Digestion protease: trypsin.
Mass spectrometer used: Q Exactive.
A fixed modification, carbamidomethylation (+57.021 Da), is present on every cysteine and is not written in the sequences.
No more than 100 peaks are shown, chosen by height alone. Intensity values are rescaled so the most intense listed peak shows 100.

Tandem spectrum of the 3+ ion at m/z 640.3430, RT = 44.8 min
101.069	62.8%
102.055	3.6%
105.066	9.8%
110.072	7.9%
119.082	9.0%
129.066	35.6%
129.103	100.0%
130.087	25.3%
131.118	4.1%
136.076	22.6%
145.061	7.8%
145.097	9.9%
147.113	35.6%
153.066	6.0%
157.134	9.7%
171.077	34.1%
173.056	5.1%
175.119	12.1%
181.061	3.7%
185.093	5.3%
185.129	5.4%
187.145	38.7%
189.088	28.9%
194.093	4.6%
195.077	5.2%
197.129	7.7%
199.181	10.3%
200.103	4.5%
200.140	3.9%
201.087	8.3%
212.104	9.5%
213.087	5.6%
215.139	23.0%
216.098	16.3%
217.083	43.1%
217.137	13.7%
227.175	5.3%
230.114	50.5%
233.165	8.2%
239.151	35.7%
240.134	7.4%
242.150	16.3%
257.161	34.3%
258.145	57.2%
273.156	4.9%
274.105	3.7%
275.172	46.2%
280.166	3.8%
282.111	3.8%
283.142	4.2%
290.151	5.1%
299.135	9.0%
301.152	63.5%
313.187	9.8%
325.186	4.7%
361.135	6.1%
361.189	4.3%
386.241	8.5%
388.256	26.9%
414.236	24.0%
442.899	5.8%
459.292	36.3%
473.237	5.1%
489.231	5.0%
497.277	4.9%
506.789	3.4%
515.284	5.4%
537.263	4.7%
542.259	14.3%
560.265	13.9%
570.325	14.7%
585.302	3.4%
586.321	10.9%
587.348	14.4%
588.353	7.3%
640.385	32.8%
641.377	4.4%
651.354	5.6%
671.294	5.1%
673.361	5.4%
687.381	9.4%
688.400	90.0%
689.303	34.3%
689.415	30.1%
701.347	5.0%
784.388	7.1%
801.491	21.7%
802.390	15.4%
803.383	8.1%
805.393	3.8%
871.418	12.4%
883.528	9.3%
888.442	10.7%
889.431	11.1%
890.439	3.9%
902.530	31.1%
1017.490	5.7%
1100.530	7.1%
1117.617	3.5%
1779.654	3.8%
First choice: TDGSKAELSQTITQAIQK
P(correct): 0.99
Modifications: none; Elemental formula: C80H139N23O31; Calculated mass: 1918.0007 Da; Precursor error: +3.4 ppm; Share of listed intensity explained: 54%; Backbone bonds with an ion: 16 of 17; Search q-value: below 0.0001; Protein: Lysine--tRNA ligase (lysS, A0AAE6IV12); Location: 440-457; Neutral mass: 1918.007 Da; Order taken from the database: T1-D2
What each peak is: y(1) = 147.113; y(2) = 275.172; y(3) = 388.256; y(4) = 459.292; y(5) = 587.348; y(6) = 688.400; y(7) = 801.491; y(8) = 902.530; y(10) = 1117.617; b(2) = 217.083; b(3) = 274.105; b(4) = 361.135; b(5) = 489.231; b(6) = 560.265; b(7) = 689.303; b(8) = 802.390; b(9) = 889.431; b(10) = 1017.490; y(1)-H2O = 129.103; y(1)-NH3 = 130.087; y(2)-H2O = 257.161; y(2)-NH3 = 258.145; y(5)-NH3 = 570.325; y(9)-H2O²⁺ = 506.789; b(6)-H2O = 542.259; b(7)-H2O = 671.294; b(8)-H2O = 784.388; b(9)-H2O = 871.418; b(11)-H2O = 1100.530; a(2) = 189.088; int GSK = 273.156; int TQA-H2O = 283.142; int TQA = 301.152; int QAI = 313.187; int ITQA = 414.236; imm E = 102.055; y(5) 13C = 588.353; b(9) 13C = 890.439